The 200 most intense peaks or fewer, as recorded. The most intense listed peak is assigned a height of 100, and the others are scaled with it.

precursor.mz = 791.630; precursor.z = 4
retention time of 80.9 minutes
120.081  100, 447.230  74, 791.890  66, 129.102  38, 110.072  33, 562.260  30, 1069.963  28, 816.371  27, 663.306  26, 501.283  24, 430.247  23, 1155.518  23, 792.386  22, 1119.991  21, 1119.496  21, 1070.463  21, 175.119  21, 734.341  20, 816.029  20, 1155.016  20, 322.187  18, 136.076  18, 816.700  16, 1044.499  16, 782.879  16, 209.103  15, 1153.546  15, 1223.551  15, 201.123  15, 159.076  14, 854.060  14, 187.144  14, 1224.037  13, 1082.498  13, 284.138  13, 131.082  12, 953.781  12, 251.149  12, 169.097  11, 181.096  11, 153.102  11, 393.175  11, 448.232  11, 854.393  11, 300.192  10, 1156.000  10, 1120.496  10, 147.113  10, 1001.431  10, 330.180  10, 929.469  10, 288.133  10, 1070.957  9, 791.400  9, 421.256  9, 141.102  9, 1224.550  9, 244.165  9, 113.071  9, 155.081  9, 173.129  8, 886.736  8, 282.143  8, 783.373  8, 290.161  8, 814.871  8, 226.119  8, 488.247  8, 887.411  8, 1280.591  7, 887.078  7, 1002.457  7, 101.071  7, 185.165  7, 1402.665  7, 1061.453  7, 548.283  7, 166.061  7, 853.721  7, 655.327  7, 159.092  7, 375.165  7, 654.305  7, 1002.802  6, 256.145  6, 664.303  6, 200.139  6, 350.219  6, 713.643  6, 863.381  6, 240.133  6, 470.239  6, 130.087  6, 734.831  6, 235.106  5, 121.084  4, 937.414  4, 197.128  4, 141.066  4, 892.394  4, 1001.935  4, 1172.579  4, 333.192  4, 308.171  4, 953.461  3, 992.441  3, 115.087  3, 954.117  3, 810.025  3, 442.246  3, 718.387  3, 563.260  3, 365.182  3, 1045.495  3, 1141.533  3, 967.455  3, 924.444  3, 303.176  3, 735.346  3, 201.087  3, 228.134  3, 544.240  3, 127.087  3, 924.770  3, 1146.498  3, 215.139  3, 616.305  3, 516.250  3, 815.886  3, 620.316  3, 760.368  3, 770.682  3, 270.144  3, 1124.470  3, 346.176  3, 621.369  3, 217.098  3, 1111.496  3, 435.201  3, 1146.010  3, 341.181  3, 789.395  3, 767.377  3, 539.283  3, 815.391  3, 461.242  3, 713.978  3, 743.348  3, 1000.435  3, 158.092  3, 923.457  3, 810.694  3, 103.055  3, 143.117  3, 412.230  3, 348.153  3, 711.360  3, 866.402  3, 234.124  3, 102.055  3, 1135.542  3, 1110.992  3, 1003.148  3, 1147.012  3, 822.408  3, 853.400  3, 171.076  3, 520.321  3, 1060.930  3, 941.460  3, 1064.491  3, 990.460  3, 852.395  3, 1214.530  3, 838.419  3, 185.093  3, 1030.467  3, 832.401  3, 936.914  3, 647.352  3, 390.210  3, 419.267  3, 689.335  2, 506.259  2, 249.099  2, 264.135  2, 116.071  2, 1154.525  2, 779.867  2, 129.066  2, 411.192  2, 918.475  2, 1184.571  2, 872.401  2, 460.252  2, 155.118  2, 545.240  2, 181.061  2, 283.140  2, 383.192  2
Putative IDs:
1) GTFSLVIHAVHEEDRGKYTC[Carbamidomethyl]EATN[Deamidated]GSGAR	99%
Mods: carbamidomethylation on C20 and deamidation on N24 | Matched intensity: 54% | Cleavages seen: 22 of 28 | Protein match: Myosin light chain kinase, smooth muscle (MYLK, Q15746) | Position in protein: 87-115 | Organism: Homo sapiens | Neutral mass: 3162.491 Da | Order not shown by the fragments: G1-T2, R15-Y18, T19-C20, G27-A28
Peak identities:
y1 +R: 175.119
y3 +GA: 303.176
y4 +S: 390.210
y5 +G: 447.230
y6 +N[Deamidated]: 562.260
y7 +T: 663.306
y8 +A: 734.341
y9 +E: 863.381
y11 +TC[Carbamidomethyl]: 1124.470
y15++: 814.871
y16++ +D: 872.401
y17++ +E: 936.914
y18++ +E: 1001.431
y19++ +H: 1069.963
y19+++: 713.643
y20++ +V: 1119.496
y21++ +A: 1155.016
y22++ +H: 1223.551
y22+++: 816.029
y23+++ +I: 853.721
y24+++ +V: 886.736
y25+++ +L: 924.444
y26+++ +S: 953.461
b2 +GT: 159.076
b4 +FS: 393.175
b5 +L: 506.259
y1-NH3: 158.092
y6-H2O: 544.240
y18-H2O++: 992.441
y19-NH3++: 1061.453
y20-NH3++: 1110.992
y21-H2O++: 1146.010
y21-NH3++: 1146.498
y22-H2O++: 1214.530
b2-H2O: 141.066
b3-H2O: 288.133
b4-H2O: 375.165
b5-H2O: 488.247
a2: 131.082
a4: 365.182
int. GA-CO: 101.071
int. GA: 129.066
int. SL-CO: 173.129
int. EA: 201.087
int. SL: 201.123
int. HA: 209.103
int. FS-H2O: 217.098
int. FS: 235.106
int. IH: 251.149
int. SLV: 300.192
int. HAV: 308.171
int. IHA: 322.187
int. VIH: 350.219
int. VIHA: 421.256
imm(E): 102.055
imm(H): 110.072
imm(F): 120.081
imm(Y): 136.076
imm(F) isotope: 121.084
y5 isotope: 448.232
y6-H2O isotope: 545.240
y6 isotope: 563.260
y19+++ isotope: 713.978
y8 isotope: 735.346
y22+++ isotope: 816.371
y22+++ 2nd isotope: 816.700
y23+++ isotope: 854.060
y23+++ 2nd isotope: 854.393
y17++ isotope: 937.414
y18++ isotope: 1001.935
y19++ isotope: 1070.463
y19++ 2nd isotope: 1070.957
y20-NH3++ isotope: 1111.496
y20++ isotope: 1119.991
y20++ 2nd isotope: 1120.496
y21++ isotope: 1155.518

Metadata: Taxon: Homo sapiens. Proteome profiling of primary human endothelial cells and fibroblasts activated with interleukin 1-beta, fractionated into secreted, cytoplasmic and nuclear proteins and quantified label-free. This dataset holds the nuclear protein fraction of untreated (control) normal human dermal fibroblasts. Sample details: material: primary fibroblasts; treatment: untreated control; extract: nuclear protein fraction; method: LC-MS/MS Q Exactive, data-dependent, label-free. The peptides result from digestion with trypsin. The technique used to fragment the peptides was HCD.